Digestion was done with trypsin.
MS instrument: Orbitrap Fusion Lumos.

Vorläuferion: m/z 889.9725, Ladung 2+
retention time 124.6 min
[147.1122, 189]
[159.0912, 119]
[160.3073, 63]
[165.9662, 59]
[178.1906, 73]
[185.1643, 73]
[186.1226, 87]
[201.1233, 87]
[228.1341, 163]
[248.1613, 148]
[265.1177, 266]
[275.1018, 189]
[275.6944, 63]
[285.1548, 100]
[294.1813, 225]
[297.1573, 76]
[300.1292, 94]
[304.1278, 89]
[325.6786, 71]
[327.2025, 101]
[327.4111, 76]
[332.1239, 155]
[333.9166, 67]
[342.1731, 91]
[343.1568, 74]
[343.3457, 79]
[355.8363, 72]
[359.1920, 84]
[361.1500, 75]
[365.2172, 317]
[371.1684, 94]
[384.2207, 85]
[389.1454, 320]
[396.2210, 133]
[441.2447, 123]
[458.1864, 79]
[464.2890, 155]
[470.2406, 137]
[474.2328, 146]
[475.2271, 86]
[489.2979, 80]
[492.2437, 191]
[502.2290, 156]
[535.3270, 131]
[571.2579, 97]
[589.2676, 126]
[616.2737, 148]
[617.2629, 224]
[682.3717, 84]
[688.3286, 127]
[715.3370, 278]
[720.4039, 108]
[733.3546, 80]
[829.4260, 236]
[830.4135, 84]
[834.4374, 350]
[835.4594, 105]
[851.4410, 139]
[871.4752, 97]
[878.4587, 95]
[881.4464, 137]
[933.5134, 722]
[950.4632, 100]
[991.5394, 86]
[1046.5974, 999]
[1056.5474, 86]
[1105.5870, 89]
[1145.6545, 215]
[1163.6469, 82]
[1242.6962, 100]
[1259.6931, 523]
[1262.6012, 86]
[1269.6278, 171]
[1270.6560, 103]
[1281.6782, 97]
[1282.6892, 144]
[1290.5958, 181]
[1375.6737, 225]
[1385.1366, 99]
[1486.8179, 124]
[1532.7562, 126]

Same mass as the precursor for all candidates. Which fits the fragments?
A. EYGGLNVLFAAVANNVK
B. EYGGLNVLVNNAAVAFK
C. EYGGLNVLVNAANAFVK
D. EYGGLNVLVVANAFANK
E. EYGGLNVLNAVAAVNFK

B = EYGGLNVLVNNAAVAFK. b and y ions matched in the spectrum: 7 for A, 13 for B, 10 for C, 8 for D and 8 for E.

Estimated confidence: high
Labelled peaks: 147.1122 (y1) | 228.1341 (internal LN) | 265.1177 (a2) | 275.1018 (b2-H2O) | 285.1548 (internal GLN) | 294.1813 (y2) | 300.1292 (internal NNA) | 327.2025 (internal LNV) | 332.1239 (b3-H2O) | 365.2172 (y3) | 371.1684 (internal NNAA) | 384.2207 (internal GLNV) | 389.1454 (b4-H2O) | 441.2447 (internal LVNN) | 464.2890 (y4) | 502.2290 (b5-H2O) | 535.3270 (y5) | 616.2737 (b6-H2O) | 617.2629 (b6-NH3) | 715.3370 (b7-H2O) | 720.4039 (y7) | 733.3546 (b7) | 834.4374 (y8) | 881.4464 (precursor-NH3++) | 933.5134 (y9) | 1046.5974 (y10) | 1145.6545 (y11) | 1242.6962 (y12-NH3) | 1259.6931 (y12) | 1486.8179 (y15)